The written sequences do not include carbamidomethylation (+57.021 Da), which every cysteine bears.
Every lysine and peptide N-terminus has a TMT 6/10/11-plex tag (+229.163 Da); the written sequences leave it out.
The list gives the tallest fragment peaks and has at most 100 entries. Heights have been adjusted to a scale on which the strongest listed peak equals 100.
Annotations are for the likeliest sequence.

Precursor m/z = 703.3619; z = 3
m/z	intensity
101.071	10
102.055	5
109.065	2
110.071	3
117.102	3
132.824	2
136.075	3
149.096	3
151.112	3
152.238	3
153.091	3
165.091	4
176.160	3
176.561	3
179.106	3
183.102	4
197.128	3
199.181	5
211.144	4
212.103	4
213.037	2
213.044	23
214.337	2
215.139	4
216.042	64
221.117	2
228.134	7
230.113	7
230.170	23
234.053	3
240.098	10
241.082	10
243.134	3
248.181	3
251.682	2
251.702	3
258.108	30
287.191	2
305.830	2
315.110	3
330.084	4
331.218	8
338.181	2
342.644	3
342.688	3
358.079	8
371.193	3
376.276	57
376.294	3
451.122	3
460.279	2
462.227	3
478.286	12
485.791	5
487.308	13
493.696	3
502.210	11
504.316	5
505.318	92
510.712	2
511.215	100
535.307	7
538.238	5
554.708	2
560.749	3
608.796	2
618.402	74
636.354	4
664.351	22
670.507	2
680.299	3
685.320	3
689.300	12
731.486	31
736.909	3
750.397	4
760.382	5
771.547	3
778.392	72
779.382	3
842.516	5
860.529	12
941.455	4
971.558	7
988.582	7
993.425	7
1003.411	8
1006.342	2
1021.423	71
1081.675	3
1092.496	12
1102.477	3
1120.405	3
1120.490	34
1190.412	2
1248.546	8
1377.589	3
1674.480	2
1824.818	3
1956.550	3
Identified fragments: {"376.28": "y1 +K", "505.32": "y2 +E", "618.40": "y3 +L", "731.49": "y4 +L", "860.53": "y5 +E", "988.58": "y6 +Q", "331.22": "b1 +T", "478.29": "b2 +F", "535.31": "b3 +G", "664.35": "b4 +E", "778.39": "b5 +N", "1021.42": "b6 +Y[+79.9663]", "1120.49": "b7 +V", "1248.55": "b8 +Q", "1377.59": "b9 +E", "487.31": "y2-H2O", "842.52": "y5-H2O", "971.56": "y6-NH3", "485.79": "y6-H2O^2", "460.28": "b2-H2O", "760.38": "b5-H2O", "1003.41": "b6-H2O", "1102.48": "b7-H2O", "636.35": "a4", "750.40": "a5", "993.43": "a6", "1092.50": "a7", "215.14": "int EL-CO", "228.13": "int VQ", "230.11": "int QE-CO", "240.10": "int QE-H2O", "243.13": "int EL", "258.11": "int QE", "330.08": "int NY[+79.9663]-CO", "358.08": "int NY[+79.9663]", "371.19": "int QEL", "101.07": "immonium Q", "102.06": "immonium E", "136.08": "immonium Y", "216.04": "immonium Y(ph)", "230.17": "intact tag"}
Proposed sequence: TFGENY[+79.9663]VQELLEK
Confidence: secure, 99%
Formula: C87[13C]8H149N18[15N]2O31P | Monoisotopic mass: 2107.0644 Da | Backbone bonds with an ion: 12 of 12 | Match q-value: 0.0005 | From protein: Pyridoxal phosphate homeostasis protein (PLPBP, O94903) | Position in protein: 64-76 | Neutral mass: 2107.064 Da | Residues the ladder does not order: none

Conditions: The sample originates from Homo sapiens. Sample details: strain: patient-derived xenograft line GBM84; material: glioblastoma xenograft tumour tissue; health: glioblastoma; method: TMT10plex labelling. Cleaved with trypsin. Method used for fragmentation: HCD.